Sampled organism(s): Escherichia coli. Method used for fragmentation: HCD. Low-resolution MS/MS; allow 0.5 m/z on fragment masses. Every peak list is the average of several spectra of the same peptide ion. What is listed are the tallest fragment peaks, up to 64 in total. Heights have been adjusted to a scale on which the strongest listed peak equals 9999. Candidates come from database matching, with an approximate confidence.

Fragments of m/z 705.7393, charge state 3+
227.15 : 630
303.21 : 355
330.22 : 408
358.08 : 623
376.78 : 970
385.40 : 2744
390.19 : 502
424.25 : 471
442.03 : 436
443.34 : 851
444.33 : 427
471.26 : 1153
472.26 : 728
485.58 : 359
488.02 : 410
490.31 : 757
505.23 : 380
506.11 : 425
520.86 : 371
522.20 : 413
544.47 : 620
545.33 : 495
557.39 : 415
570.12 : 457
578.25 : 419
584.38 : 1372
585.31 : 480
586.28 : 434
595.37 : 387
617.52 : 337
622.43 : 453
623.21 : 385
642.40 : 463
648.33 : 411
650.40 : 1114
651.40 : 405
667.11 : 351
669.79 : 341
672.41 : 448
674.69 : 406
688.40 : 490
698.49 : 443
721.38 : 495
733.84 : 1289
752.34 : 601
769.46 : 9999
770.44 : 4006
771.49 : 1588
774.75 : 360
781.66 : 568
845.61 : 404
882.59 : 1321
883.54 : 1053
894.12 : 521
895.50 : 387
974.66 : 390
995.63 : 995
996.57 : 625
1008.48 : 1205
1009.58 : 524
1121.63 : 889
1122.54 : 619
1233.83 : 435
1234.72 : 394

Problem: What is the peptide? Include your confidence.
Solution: LIYLM(+15.99)PPYIILPQQLQR
Assignment confidence: very strong, 99%

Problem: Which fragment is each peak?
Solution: y2 at 303.21 | y4 at 544.47 | y5 at 672.41 | y6 at 769.46 | y6++ at 385.40 | y7 at 882.59 | y8 at 995.63 | y12++ at 733.84 | b2 at 227.15 | b3 at 390.19 | b5 at 650.40 | b10 at 1233.83 | b10++ at 617.52 | a5 at 622.43 | b5 M+1 at 651.40 | y6 M+1 at 770.44 | y8 M+1 at 996.57 | b10 M+1 at 1234.72

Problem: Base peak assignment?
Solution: The ion y6 gives the peak at m/z 769.46; it corresponds to the last 6 residues (PQQLQR), charge 1+.

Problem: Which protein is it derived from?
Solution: Adenosylmethionine-8-amino-7-oxononanoate aminotransferase (bioA, P12995), residues 396 to 412.

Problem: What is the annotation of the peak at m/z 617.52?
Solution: Peak m/z 617.52 -> b10++: the first 10 residues (LIYLMPPYII), charge 2+.

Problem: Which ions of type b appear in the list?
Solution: b2, b3, b5 and b10.